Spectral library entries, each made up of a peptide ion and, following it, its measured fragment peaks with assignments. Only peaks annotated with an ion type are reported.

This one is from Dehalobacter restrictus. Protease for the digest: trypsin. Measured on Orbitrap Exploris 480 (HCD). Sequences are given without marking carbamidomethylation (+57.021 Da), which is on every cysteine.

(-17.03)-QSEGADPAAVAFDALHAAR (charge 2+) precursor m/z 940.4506
mz 110.071 abund 30 <imm H>
mz 120.081 abund 24 <imm F>
mz 129.066 abund 27 <int. GA>
mz 141.102 abund 62 <int. PA-CO>
mz 169.097 abund 130 <int. PA>
mz 175.119 abund 78 <y1>
mz 187.071 abund 153 <int. EG>
mz 199.071 abund 40 <b2>
mz 213.087 abund 27 <int. DP>
mz 240.135 abund 290 <int. PAA>
mz 244.093 abund 96 <int. GAD>
mz 246.156 abund 62 <y2>
mz 284.124 abund 89 <int. ADP>
mz 310.103 abund 47 <b3-H2O>
mz 317.193 abund 120 <y3>
mz 328.114 abund 85 <b3>
mz 339.203 abund 143 <int. PAAV>
mz 355.161 abund 93 <int. ADPA>
mz 367.125 abund 105 <b4-H2O>
mz 373.135 abund 88 <int. EGAD>
mz 385.135 abund 424 <b4>
mz 410.240 abund 65 <int. PAAVA>
mz 428.178 abund 41 <a5>
mz 438.162 abund 55 <b5-H2O>
mz 454.255 abund 163 <y4>
mz 456.172 abund 228 <b5>
mz 486.258 abund 28 <y9(2+)>
mz 535.793 abund 27 <y10(2+)>
mz 553.189 abund 170 <b6-H2O>
mz 567.336 abund 76 <y5>
mz 571.199 abund 281 <b6>
mz 571.309 abund 64 <y11(2+)>
mz 606.829 abund 26 <y12(2+)>
mz 638.373 abund 296 <y6>
mz 655.355 abund 341 <y13(2+)>
mz 668.252 abund 144 <b7>
mz 712.868 abund 23 <y14(2+)>
mz 721.279 abund 64 <b8-H2O>
mz 739.288 abund 261 <b8>
mz 753.400 abund 223 <y7>
mz 810.325 abund 153 <b9>
mz 900.468 abund 423 <y8>
mz 909.396 abund 43 <b10>
mz 954.480 abund 28 <y9-NH3>
mz 971.505 abund 999 <y9>
mz 1070.574 abund 584 <y10>
mz 1141.611 abund 456 <y11>
mz 1212.648 abund 139 <y12>
mz 1292.676 abund 34 <y13-NH3>
mz 1309.700 abund 673 <y13>
mz 1424.728 abund 100 <y14>
Assignment confidence: 0.99